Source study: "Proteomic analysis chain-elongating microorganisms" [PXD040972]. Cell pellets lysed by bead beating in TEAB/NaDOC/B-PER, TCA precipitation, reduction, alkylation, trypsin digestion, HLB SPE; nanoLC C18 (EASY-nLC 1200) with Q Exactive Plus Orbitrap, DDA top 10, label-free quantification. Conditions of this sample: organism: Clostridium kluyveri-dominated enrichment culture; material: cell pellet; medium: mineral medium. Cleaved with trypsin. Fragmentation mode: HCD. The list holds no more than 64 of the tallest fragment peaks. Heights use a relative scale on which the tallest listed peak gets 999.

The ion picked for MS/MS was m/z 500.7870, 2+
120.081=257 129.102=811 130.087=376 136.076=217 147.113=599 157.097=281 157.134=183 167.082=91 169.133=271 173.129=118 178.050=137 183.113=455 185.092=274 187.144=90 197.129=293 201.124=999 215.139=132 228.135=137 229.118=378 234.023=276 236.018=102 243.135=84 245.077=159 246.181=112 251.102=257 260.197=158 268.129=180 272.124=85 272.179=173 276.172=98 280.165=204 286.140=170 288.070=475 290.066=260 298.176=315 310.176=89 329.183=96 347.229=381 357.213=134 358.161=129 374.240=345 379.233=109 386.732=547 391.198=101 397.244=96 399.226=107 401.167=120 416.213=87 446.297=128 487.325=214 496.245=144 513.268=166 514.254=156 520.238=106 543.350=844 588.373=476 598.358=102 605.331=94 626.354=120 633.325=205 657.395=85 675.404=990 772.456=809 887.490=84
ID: IDPSTLNLK (99%)
Modified residues: none
Elemental formula: C44H77N11O15
Error: -0.6 ppm
Explained intensity: 61%
Cleavages seen: 8 of 8
Order not shown by the fragments: none
Peaks accounted for:
  129.102 y1-H2O
  130.087 y1-NH3
  147.113 y1
  157.097 internal-PS-CO
  167.082 internal-PS-H2O
  185.092 internal-PS
  187.144 internal-TL-CO
  197.129 internal-TL-H2O
  201.124 a2
  215.139 internal-TL
  228.135 internal-LN
  229.118 b2
  260.197 y2
  268.129 internal-PST-H2O
  286.140 internal-PST
  298.176 a3
  329.183 internal-TLN
  357.213 y3-NH3
  374.240 y3
  386.732 y7++
  399.226 internal-PSTL
  401.167 internal-DPST
  416.213 internal-STLN
  487.325 y4
  496.245 b5-H2O
  513.268 internal-PSTLN
  514.254 b5
  588.373 y5
  626.354 internal-PSTLNL
  657.395 y6-H2O
  675.404 y6
  772.456 y7
  887.490 y8